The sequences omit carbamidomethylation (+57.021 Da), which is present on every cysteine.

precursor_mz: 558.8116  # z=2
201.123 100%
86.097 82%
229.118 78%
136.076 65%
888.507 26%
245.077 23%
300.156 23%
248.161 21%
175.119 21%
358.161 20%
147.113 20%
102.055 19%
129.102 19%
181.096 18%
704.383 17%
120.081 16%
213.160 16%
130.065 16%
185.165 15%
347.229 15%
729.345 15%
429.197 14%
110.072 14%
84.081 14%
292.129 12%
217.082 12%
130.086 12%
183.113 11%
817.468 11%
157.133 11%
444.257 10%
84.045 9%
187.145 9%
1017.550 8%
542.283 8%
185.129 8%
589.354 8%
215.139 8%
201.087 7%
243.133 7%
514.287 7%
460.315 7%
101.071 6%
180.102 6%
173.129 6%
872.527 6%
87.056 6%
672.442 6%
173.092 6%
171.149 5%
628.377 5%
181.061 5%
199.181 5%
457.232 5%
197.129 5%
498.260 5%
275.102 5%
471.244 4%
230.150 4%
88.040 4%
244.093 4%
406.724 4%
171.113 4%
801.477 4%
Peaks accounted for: 147.113 is y1 | 248.161 is y2 | 347.229 is y3 | 460.315 is y4 | 589.354 is y5 | 704.383 is y6 | 817.468 is y7 | 888.507 is y8 | 1017.550 is y9 | 229.118 is b2 | 300.156 is b3 | 129.102 is y1-H2O | 130.086 is y1-NH3 | 230.150 is y2-H2O | 201.123 is a2 | 157.133 is int(AL-CO) | 173.092 is int(EA-CO) | 185.129 is int(AL) | 185.165 is int(LV-CO) | 201.087 is int(EA) | 213.160 is int(LV) | 215.139 is int(EL-CO) | 217.082 is int(DE-CO) | 243.133 is int(EL) | 245.077 is int(DE) | 358.161 is int(LDE) | 429.197 is int(EALD) | 457.232 is int(DELV) | 471.244 is int(LDEL) | 84.045 is imm E-H2O | 84.081 is imm K-NH3 | 86.097 is imm L/I | 88.040 is imm D | 102.055 is imm E
Candidate: VEALDELVTK
How sure: 0.99
Mods: none | Elemental formula: C49H85N11O18 | Theoretical neutral mass: 1115.6074 Da | Precursor error: +1.1 ppm | Share of listed intensity explained: 68% | From protein: Adenylosuccinate lyase (adsl-1, Q21774) | Protein positions: 215-224 | Order not fixed by the main ion series: none

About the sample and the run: Species listed for the study: Caenorhabditis elegans and Homo sapiens. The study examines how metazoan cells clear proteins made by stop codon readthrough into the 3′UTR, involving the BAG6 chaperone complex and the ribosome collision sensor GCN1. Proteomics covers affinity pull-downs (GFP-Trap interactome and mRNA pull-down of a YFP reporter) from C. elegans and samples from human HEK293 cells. Peptides were generated by digestion with trypsin. Spectra were acquired by HCD fragmentation; the instrument was Q Exactive HF.